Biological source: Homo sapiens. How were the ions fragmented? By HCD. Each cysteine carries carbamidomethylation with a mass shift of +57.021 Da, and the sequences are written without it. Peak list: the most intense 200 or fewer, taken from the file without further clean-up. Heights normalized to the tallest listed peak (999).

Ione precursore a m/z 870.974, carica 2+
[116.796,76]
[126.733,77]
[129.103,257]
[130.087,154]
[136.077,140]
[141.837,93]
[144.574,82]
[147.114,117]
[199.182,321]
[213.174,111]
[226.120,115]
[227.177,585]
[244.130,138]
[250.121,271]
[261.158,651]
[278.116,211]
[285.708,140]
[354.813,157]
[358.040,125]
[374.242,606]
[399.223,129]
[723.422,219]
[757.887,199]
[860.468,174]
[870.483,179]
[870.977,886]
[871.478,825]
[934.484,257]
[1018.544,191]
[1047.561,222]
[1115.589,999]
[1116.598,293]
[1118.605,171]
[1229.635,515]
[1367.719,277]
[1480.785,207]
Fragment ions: y1 +K 147.114, y2 +N 261.158, y3 +L 374.242, y7 860.468, y10 +PAS 1115.589, y11 +N 1229.635, y14(2+) +VGE 757.887, b2 +IL 227.177, b10 1018.544, b14 1480.785, y1-H2O 129.103, y1-NH3 130.087, y2-NH3 244.130, a2 199.182, parent(2+) 870.977, int LVGE 399.223, immonium Y 136.077, parent(2+) iso1 871.478, y10 iso1 1116.598
Rank 1: ILVGENPASHSYVLNK, probability 99%
Modified residues: none; Formula: C78H125N21O24; Organism: Homo sapiens